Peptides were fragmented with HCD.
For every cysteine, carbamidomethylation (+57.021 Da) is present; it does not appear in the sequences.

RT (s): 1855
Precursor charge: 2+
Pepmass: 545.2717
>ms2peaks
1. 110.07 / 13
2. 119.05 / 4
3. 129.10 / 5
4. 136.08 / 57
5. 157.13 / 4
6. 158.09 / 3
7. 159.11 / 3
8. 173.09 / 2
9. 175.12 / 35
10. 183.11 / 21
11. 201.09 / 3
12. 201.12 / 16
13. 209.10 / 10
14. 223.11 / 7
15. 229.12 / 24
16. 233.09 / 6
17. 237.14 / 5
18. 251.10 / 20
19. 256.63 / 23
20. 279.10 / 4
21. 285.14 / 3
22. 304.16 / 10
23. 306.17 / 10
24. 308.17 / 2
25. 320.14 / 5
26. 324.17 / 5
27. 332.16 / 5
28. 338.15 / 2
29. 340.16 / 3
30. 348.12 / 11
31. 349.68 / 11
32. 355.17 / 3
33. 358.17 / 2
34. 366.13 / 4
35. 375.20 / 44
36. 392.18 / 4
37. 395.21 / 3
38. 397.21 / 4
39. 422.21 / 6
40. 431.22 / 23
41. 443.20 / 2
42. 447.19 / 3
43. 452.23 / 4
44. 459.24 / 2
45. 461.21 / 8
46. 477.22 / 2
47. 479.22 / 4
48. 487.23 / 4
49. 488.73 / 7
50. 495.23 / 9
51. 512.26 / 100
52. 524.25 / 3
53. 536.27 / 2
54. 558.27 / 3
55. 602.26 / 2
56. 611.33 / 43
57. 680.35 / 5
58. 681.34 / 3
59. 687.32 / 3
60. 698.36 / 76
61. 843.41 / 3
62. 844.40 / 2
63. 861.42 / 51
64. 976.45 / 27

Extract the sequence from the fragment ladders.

The precursor m/z of 545.2717 at charge 2+ translates to a neutral mass of 1088.529 Da.

y ladder from the C-terminus, baseline water + proton = 19.018:
y1 175.12: +156.10 = R
y2 304.16: +129.04 = E
y3 375.20: +71.04 = A
y4 512.26: +137.06 = H
y5 611.33: +99.07 = V
y6 698.36: +87.03 = S
y7 861.42: +163.06 = Y
y8 976.45: +115.03 = D
Remainder from the last y ion to MH+: 113.09 = L/I

b ions read from the N-terminal end; the starting point is a proton (1.007):
b2 229.12: +228.11 = a gap, perhaps D + L/I, or E + V, or M + P
b3 392.18: +163.06 = Y
b4 479.22: +87.04 = S

Sequence matched: LDYSVHAER (theoretical mass 1088.525 Da). Note that the steps do not separate L from I.

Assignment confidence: 99%
What each peak is:
512.26: y4
698.36: y6
136.08: immonium Y
861.42: y7
375.20: y3
611.33: y5
175.12: y1
976.45: y8
229.12: b2
431.22: y7^2+
256.63: y4^2+
251.10: int YS
201.12: a2
110.07: immonium H
349.68: y6^2+
348.12: int DYS-18
306.17: y5^2+
304.16: y2
209.10: int HA
495.23: y4-17
461.21: b4-18
223.11: int YS-28
488.73: y8^2+
422.21: y7-18^2+
233.09: int YS-18
320.14: int HAE-18
324.17: int SVH
237.14: int VH
680.35: y6-18
366.13: int DYS
479.22: b4
487.23: int YSVH
392.18: b3
279.10: int DY
395.21: int SVHA
843.41: y7-18
158.09: y1-17
201.09: int AE
844.40: y7-17
308.17: int VHA
536.27: parent-18^2+
338.15: int HAE
173.09: int AE-28